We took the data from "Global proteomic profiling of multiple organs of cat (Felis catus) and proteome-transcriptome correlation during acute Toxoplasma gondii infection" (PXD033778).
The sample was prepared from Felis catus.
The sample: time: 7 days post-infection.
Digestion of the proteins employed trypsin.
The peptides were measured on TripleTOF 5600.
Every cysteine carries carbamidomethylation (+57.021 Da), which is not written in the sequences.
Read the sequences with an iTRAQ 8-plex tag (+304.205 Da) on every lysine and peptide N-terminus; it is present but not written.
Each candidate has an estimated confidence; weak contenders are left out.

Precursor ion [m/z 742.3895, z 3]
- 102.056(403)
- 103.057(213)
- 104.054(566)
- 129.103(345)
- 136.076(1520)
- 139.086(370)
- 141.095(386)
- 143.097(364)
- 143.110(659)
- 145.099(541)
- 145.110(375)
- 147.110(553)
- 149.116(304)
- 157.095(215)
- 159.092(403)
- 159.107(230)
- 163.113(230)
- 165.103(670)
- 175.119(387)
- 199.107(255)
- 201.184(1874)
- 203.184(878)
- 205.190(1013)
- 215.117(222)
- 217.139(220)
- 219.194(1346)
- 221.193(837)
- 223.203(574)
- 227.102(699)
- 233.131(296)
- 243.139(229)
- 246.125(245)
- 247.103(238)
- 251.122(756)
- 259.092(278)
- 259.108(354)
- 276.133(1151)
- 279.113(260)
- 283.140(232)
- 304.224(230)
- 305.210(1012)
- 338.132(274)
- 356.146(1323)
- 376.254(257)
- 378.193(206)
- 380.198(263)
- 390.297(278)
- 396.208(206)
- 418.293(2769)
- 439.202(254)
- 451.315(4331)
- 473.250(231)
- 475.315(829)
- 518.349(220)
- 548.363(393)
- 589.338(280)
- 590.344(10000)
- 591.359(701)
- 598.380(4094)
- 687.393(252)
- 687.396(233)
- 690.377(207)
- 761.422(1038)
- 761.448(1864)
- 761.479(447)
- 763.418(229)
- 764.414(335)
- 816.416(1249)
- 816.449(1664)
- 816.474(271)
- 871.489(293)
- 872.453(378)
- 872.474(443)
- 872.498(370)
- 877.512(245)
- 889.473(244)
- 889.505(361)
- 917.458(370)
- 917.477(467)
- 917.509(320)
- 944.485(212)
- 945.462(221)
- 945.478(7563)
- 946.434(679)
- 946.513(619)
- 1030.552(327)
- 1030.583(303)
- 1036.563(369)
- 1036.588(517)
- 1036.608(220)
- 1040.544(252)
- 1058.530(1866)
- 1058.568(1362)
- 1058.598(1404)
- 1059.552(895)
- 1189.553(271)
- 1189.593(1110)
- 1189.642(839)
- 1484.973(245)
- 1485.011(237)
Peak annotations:
ion	m/z
y1 +K	451.315
y2 +F	598.380
y3 +Y	761.448
y4 +Q	889.505
y5 +F	1036.588
b1 +L	418.293
b2 +G	475.315
b3 +D	590.344
b4 +P	687.396
b5 +E	816.449
b6 +E	945.478
b7 +L	1058.568
b8 +M	1189.593
y4-H2O	871.489
y4-NH3	872.474
b7-H2O	1040.544
a1	390.297
internal PE-CO	199.107
internal PE	227.102
internal MF-CO	251.122
internal EE	259.092
internal FQ	276.133
internal MF	279.113
internal PEE-H2O	338.132
internal PEE	356.146
imm. E	102.056
imm. M	104.054
imm. Y	136.076
tag ion	305.210
ID: LGDPEELMFQYFK
ID confidence: fairly high
Molecular formula: C90[13C]14H157N21[15N]2O28S; Calculated monoisotopic mass: 2224.1700 Da; Error: -10.5 ppm; Explained intensity: 58%; Bonds covered: 12 of 12; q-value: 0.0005; Species: Felis catus; Measured neutral mass: 2224.147 Da